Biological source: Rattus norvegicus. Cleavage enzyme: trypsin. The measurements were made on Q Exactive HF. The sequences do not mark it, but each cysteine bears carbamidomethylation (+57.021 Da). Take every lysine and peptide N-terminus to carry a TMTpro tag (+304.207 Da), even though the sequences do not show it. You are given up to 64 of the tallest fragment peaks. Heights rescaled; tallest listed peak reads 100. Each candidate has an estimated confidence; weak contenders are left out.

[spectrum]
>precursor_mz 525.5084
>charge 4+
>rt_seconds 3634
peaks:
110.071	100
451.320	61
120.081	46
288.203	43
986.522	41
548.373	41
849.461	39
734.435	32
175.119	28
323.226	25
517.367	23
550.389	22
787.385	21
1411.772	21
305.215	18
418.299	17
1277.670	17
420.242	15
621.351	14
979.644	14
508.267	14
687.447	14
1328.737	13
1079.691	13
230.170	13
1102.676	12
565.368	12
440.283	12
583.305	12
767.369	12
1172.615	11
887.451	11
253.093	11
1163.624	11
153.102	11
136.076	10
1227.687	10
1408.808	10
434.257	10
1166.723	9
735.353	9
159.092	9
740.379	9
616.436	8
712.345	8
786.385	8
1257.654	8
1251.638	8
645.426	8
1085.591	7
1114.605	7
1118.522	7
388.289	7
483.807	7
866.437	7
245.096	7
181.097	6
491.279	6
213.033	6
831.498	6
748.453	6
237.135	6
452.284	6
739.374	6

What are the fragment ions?
- 175.119: y1
- 508.267: y3
- 621.351: y4
- 734.435: y5
- 849.461: y6
- 986.522: y7
- 1085.591: y8
- 110.071: immonium H
- 120.081: immonium F
- 159.092: immonium W
- 305.215: tag ion

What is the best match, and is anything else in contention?
- SCGSSCAVHDLIFWR (99%)

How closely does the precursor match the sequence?
Expected m/z 525.5085; deviation -0.2 ppm.

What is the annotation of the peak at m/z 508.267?
m/z 508.267 is identified as y3, representing the last 3 residues (FWR), charge 1+.

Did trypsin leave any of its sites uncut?
Zero missed sites.

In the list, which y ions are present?
y1, y3, y4, y5, y6, y7 and y8.